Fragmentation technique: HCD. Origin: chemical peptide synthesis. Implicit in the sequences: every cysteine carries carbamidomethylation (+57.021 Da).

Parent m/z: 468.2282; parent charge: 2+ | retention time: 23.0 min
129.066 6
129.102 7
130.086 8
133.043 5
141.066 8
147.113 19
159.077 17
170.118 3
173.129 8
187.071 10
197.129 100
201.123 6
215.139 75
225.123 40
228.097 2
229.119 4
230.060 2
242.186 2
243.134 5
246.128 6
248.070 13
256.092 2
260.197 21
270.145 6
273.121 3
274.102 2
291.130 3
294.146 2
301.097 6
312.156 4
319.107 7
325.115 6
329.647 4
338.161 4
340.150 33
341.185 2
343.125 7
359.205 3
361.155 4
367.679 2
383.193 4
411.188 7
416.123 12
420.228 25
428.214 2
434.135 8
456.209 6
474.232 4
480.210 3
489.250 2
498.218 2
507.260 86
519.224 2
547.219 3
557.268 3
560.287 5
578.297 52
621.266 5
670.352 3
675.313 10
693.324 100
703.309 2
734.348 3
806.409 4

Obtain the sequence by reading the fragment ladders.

With m/z 468.2282 and charge 2+, the precursor has a neutral mass of 934.442 Da.

With water plus a proton (19.018) as the starting point, the y ladder from the C-terminus reads:
y1 147.113: +128.095 = K
y2 260.197: +113.084 = L/I
y3 420.228: +160.031 = C(+57.02)
y4 507.260: +87.032 = S
y5 578.297: +71.037 = A
y6 693.324: +115.027 = D
y7 806.409: +113.085 = L/I
Mass difference, last y ion to MH+: 129.04 = E

matched_peptide = ELDASCIK; calculated_mass = 934.443 Da. The mass differences alone cannot distinguish L from I.

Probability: 99%
Peak labels:
  147.113 y1
  260.197 y2
  420.228 y3
  507.260 y4
  578.297 y5
  693.324 y6
  806.409 y7
  243.134 b2
  129.102 y1-H2O
  130.086 y1-NH3
  242.186 y2-H2O
  489.250 y4-H2O
  560.287 y5-H2O
  675.313 y6-H2O
  338.161 y6-H2O++
  225.123 b2-H2O
  340.150 b3-H2O
  411.188 b4-H2O
  498.218 b5-H2O
  215.139 a2
  141.066 int(AS-H2O)
  159.077 int(AS)
  187.071 int(DA)
  201.123 int(LD-CO)
  229.119 int(LD)
  230.060 int(SC-H2O)
  248.070 int(SC)
  256.092 int(DAS-H2O)
  274.102 int(DAS)
  301.097 int(ASC-H2O)
  319.107 int(ASC)
  361.155 int(SCI)
  434.135 int(DASC)
  133.043 immonium C(cam)